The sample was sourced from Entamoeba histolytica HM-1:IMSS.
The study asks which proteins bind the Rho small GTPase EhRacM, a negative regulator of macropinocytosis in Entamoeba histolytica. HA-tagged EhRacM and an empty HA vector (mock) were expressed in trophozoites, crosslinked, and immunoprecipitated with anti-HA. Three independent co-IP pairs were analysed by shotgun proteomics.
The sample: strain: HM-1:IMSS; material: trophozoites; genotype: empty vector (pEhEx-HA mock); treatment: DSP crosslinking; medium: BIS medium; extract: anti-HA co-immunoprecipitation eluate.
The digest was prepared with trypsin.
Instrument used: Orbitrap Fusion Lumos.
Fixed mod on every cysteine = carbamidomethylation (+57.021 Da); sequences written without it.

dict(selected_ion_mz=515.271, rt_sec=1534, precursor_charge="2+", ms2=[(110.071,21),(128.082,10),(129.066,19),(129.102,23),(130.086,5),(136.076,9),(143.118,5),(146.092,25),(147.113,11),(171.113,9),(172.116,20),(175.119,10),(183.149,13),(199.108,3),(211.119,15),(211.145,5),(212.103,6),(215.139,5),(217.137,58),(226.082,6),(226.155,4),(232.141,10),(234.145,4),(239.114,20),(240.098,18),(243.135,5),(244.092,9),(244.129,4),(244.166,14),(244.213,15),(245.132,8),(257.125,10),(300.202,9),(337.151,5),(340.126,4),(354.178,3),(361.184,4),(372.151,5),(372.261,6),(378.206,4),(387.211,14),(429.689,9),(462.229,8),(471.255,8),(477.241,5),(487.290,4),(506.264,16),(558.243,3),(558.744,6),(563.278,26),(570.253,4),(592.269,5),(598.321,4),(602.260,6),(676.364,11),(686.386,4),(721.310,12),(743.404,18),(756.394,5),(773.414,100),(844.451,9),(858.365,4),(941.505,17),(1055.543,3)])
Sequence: QQPLTTEGR (prob. 99%)
Mods: none; Bonds covered: 7 of 8; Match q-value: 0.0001; Species: Entamoeba histolytica
Annotated peaks:
y1 175.119
y2 232.141
b2-H2O 239.114
b2-NH3 240.098
b2 257.125
b3-NH3 337.151
b3 354.178
y3 361.184
y7-H2O^2 378.206
y7^2 387.211
y4 462.229
parent-H2O^2 506.264
y5 563.278
y6 676.364
y7-NH3 756.394
y7 773.414
Looks chimeric with: MIENNPTGAQDKPK, 3+, precursor 514.93. Ions: y1 147.113, y2 244.166, b2 245.132, y3 372.261, y4 487.290, b5 602.260, y6 686.386, y7 743.404, y8 844.451, y9 941.505, y10 1055.543